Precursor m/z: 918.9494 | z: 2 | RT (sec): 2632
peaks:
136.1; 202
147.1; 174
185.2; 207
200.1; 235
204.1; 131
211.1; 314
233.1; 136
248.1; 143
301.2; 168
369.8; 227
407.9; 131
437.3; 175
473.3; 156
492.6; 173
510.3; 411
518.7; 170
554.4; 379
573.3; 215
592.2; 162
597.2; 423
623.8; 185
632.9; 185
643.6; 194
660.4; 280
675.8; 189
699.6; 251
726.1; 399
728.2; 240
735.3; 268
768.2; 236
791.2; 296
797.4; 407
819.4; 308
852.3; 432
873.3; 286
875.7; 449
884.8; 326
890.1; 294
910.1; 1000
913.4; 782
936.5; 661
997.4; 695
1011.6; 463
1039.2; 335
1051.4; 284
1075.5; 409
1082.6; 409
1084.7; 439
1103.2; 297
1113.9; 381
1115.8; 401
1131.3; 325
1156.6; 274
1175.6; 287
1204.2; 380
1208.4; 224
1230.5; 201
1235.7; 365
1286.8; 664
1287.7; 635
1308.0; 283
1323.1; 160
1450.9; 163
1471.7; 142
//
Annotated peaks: y4 = 510.3, y5 +S = 597.2, y6 +E = 726.1, y7 +A = 797.4, y9 +TL = 1011.6, y10 +A = 1082.6, y12 +GF = 1286.8, y15^2 +TSY = 819.4, b2 +AQ = 200.1, b3 +T = 301.2, precursor-18^2 = 910.1, Imm-Y = 136.1, y12+i = 1287.7
Putative peptide: AQTSYGFATLAESPHTR
How sure: 0.99
Other contenders: none
Molecular formula: C80H121N23O27; Bonds covered: 9 of 16; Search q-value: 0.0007; Protein: C2 calcium-dependent domain-containing protein 4C (C2cd4c, Q5HZI2); Residues the ladder does not order: A1-Q2, S4-Y5, G6-F7, T9-L10, P14-R17

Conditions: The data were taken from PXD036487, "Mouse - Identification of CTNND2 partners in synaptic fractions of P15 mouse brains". Sample: Mus musculus. enzyme=trypsin. Acquired on Orbitrap Fusion with HCD. Fragment m/z values are accurate only to about 0.5.